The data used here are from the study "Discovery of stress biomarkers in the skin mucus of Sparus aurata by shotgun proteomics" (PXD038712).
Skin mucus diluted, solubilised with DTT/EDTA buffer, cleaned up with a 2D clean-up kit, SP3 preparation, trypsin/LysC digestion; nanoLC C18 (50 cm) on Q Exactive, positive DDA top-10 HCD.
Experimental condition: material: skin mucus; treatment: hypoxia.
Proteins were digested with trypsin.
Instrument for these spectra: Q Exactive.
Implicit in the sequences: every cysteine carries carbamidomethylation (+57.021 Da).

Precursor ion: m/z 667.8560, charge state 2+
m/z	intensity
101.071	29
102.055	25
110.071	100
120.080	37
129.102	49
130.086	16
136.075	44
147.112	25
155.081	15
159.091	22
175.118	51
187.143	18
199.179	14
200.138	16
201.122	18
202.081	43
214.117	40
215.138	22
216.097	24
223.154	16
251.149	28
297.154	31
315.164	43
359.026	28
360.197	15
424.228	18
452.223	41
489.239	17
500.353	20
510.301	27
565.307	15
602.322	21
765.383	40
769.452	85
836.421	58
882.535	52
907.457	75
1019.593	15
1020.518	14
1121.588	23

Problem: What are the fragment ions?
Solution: 175.118 y1 +R | 360.197 y3 +AN | 489.239 y4 +E | 602.322 y5 +I | 765.383 y6 +Y | 836.421 y7 +A | 907.457 y8 +A | 1121.588 y10 +TL | 214.117 b2 +VN | 315.164 b3 +T | 297.154 b3-18 | 102.055 Imm-E | 136.075 Imm-Y

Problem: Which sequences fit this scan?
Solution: VNTLAAYIEANR, probability 99%
Probably mixed in: SNIHLGPDVLLR/2 at m/z 667.38, with 202.081 b2 | 452.223 b4 | 500.353 y4 | 565.307 b5 | 769.452 y7 | 882.535 y8 | 1019.593 y9